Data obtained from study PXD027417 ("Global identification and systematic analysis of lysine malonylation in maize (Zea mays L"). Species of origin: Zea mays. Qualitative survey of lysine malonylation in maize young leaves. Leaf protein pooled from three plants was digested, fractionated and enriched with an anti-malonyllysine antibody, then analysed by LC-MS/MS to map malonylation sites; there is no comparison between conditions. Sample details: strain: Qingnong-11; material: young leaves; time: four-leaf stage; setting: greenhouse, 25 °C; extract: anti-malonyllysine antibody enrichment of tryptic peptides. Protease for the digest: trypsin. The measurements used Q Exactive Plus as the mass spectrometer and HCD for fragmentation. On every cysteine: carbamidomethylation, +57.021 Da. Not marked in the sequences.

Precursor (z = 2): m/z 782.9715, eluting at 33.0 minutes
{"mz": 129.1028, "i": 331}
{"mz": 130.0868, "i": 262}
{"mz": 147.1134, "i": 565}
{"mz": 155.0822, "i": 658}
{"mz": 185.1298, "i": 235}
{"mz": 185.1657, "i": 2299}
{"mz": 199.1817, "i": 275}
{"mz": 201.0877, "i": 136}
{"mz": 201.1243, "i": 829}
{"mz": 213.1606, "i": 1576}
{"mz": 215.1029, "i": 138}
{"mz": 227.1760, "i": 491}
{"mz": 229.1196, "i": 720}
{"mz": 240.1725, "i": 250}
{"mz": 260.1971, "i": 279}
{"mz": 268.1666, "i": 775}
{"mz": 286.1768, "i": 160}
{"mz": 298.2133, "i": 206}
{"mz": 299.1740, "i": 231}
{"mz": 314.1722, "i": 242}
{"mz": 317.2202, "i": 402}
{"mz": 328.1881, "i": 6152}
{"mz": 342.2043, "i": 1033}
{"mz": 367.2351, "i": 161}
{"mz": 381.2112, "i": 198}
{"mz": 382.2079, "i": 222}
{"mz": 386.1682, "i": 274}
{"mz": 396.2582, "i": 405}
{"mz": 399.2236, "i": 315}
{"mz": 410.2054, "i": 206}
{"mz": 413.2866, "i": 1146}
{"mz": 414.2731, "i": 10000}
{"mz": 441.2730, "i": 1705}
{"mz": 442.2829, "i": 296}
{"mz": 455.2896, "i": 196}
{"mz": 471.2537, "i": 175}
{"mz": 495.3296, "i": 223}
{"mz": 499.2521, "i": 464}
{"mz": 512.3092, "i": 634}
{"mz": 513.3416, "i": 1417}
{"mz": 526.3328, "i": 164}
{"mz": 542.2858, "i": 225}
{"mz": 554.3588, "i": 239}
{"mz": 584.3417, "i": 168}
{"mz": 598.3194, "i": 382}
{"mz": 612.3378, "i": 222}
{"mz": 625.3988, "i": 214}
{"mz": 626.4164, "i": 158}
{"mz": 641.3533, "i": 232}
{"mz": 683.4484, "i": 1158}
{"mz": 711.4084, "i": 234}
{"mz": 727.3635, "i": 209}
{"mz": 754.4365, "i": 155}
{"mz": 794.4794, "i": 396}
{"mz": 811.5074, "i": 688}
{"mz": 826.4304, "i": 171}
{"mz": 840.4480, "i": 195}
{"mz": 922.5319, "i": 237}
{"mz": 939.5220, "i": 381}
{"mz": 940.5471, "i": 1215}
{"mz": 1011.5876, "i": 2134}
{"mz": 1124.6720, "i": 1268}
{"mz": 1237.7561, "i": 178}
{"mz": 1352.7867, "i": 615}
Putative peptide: IVDILAEQGIVPGIK - confident, 99%
Formula: C72H125N17O21
Precursor mass error: +3.1 ppm
Share of listed intensity explained: 86%
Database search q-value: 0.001
Precursor neutral mass: 1563.928 Da
Order not fixed by the main ion series: I1-V2
Labelled peaks:
* 129.1028 = y1-H2O
* 130.0868 = y1-NH3
* 147.1134 = y1
* 155.0822 = int PG
* 185.1298 = int LA
* 185.1657 = a2
* 199.1817 = int IL-CO
* 201.0877 = int AE
* 201.1243 = int DI-CO
* 213.1606 = b2
* 215.1029 = int VD
* 227.1760 = int IL
* 229.1196 = int DI
* 260.1971 = y2
* 268.1666 = int PGI
* 298.2133 = int ILA
* 299.1740 = int QGI
* 314.1722 = int LAE
* 317.2202 = y3
* 328.1881 = b3
* 342.2043 = int DIL
* 367.2351 = int GIVP
* 386.1682 = int AEQG
* 396.2582 = y4-H2O
* 414.2731 = y4
* 441.2730 = b4
* 442.2829 = b4 iso1
* 513.3416 = y5
* 554.3588 = b5
* 625.3988 = b6
* 683.4484 = y7
* 754.4365 = b7
* 794.4794 = y8-NH3
* 811.5074 = y8
* 922.5319 = y9-H2O
* 939.5220 = b9
* 940.5471 = y9
* 1011.5876 = y10
* 1124.6720 = y11
* 1237.7561 = y12
* 1352.7867 = y13